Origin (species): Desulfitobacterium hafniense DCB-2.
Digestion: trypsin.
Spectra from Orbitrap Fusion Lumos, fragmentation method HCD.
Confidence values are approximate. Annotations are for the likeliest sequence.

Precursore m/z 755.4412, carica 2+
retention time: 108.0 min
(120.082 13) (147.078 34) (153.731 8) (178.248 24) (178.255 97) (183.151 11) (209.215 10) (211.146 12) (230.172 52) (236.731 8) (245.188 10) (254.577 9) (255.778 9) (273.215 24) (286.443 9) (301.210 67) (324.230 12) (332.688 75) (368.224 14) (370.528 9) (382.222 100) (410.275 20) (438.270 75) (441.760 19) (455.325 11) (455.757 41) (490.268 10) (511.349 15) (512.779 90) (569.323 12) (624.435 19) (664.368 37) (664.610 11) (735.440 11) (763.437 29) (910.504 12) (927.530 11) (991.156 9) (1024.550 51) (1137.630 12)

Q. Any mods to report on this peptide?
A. Yes, report a TMT 6/10/11-plex tag on the N-terminus.

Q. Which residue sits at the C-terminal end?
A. Q, glutamine.

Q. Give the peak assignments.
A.
ion	m/z
b5++	382.222
b7++	512.779
b2+	438.270
b1+	301.210
intact tag	230.172
b7+	1024.550
b6++	455.757
b4+	664.368
y1+	147.078
b5+	763.437
a1+	273.215
a2+	410.275
immonium F	120.082
b6+	910.504
b8++	569.323
b8+	1137.630
a5+	735.440

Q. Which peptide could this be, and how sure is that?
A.
#1 [+229.1629]-AHPEVFNILLQ (99%)

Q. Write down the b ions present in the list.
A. b1, b2, b4, b5, b6, b7 and b8.

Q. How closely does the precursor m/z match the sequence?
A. Theory gives m/z 755.4350; the error is then +8.2 ppm.

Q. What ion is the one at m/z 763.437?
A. Ion b5+ is the peak at m/z 763.437: the first 5 residues (AHPEV), charge 1+.